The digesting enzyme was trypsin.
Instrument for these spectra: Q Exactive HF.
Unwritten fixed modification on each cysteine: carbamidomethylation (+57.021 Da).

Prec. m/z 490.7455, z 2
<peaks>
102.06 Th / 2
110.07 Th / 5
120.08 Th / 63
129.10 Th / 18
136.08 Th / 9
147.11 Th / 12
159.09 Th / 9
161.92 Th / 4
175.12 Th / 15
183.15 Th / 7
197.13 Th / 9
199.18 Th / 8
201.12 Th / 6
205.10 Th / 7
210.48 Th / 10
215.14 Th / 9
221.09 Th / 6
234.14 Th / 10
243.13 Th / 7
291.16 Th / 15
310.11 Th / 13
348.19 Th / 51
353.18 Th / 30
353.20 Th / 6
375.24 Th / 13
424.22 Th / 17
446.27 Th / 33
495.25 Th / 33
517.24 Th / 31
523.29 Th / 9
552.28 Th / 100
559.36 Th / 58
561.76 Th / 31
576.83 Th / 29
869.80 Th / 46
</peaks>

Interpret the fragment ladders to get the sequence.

A neutral mass of 979.476 Da follows from the precursor at m/z 490.7455 with charge 2+.

Reading from the C-terminal end, the y series starts at water plus a proton (19.018):
y1 147.11: +128.09 = K
y2 234.14: +87.03 = S
y3 291.16: +57.02 = G
y4 348.19: +57.03 = G
y5 495.25: +147.06 = F
y6 552.28: +57.03 = G
Intact peptide (MH+) less the final y ion: 428.20 = a gap, left open

Combined: [428.20]GFGGSK. These steps give only the mass of each gap.

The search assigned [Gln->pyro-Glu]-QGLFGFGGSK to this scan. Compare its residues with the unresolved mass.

[Gln->pyro-Glu]-QGLF weighs 428.206, for the gap of 428.20.
Whole peptide: calculated 979.476 Da, measured 979.476.

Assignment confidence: 99%
Fragment assignments: immonium F 120.08, y1-H2O 129.10, y1 147.11, y2 234.14, y3 291.16, y4 348.19, y5 495.25, y6 552.28